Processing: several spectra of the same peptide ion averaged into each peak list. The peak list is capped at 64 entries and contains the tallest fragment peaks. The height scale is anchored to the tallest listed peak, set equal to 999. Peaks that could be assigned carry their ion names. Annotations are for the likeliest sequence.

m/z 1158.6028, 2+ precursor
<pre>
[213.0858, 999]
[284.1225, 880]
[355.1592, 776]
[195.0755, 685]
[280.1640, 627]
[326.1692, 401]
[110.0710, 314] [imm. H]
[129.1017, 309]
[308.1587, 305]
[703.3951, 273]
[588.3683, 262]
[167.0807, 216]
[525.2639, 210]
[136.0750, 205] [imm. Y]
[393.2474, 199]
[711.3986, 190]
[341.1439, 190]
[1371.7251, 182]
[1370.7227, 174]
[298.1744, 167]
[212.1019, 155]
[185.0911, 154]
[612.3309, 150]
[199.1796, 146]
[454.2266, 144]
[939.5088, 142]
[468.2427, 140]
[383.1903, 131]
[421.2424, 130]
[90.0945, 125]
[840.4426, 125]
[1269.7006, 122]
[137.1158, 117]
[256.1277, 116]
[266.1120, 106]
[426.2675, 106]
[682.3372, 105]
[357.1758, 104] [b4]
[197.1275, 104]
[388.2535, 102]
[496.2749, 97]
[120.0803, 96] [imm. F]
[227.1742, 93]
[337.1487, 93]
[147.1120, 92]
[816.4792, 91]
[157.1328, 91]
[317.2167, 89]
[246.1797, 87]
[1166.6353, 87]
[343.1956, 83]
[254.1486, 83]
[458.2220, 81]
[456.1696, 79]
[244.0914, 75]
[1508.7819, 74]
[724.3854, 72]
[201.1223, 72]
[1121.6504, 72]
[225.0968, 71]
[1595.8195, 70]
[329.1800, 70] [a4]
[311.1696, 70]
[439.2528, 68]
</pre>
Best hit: DGA[+42.0470]ALGYSHGFNIVEVGEQIR[+42.0470] 0.60 / LYHPSLPENQGHEIAARQQK 0.10 / another sequence or form 0.30

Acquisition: Organism: Escherichia coli. Peptide fragmentation: HCD.